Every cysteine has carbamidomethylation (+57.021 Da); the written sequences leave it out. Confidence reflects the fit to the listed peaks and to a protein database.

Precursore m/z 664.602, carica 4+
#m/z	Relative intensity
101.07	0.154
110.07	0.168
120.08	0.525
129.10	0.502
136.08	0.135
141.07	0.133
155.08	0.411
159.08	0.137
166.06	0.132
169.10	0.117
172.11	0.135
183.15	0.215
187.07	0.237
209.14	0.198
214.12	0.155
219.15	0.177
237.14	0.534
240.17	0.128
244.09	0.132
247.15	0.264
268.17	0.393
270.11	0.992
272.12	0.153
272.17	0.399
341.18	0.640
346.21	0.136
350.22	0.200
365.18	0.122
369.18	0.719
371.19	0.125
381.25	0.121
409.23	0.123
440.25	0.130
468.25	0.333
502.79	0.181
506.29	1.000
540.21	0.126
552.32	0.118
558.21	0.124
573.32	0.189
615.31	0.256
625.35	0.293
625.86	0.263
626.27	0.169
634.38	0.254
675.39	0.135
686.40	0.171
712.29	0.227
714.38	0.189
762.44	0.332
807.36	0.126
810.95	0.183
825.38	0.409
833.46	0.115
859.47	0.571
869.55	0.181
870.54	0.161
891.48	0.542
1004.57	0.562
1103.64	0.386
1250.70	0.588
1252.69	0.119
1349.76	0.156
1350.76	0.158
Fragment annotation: 101.07 -> imm(Q), 110.07 -> imm(H), 120.08 -> imm(F), 155.08 -> PG internal, 159.08 -> a2, 169.10 -> AP internal, 187.07 -> b2, 219.15 -> VF-CO internal, 244.09 -> b3, 247.15 -> VF internal, 268.17 -> PGI internal, 270.11 -> PGD internal, 272.12 -> GDV internal, 272.17 -> y2, 346.21 -> VVF internal, 369.18 -> PGDV internal, 371.19 -> IEQ internal, 381.25 -> PGIL internal, 409.23 -> y3, 468.25 -> PGDVV internal, 502.79 -> y8++, 506.29 -> y4, 540.21 -> b6-H2O, 552.32 -> y9++, 558.21 -> b6, 573.32 -> y15+++, 615.31 -> PGDVVF internal, 625.86 -> y10++, 634.38 -> y5, 675.39 -> y11++, 712.29 -> b8, 762.44 -> y6, 807.36 -> b9-H2O, 810.95 -> y14++, 825.38 -> b9, 859.47 -> y15++, 891.48 -> y7, 1004.57 -> y8, 1103.64 -> y9, 1250.70 -> y10
Shortlist:
#1 GEGDQAPGILPGDVVFVIEQKPHPR 0.99
Modified residues: none | Elemental formula: C119H187N33O36 | Bond coverage: 17 of 24 | Order not shown by the fragments: G1-E2, D4-A6, P7-G8, G12-V14, P24-R25

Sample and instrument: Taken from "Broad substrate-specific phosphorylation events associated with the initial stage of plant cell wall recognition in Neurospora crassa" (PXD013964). Origin (species): Neurospora crassa. The sample: strain: FGSC 2489; genotype: wild type; medium: Vogel's salts, pre-grown on 2% sucrose; treatment: cellobiose; dose: 0.5%; time: 2 minute. Digestion protease: trypsin. The mass spectrometer used for acquisition was Q Exactive.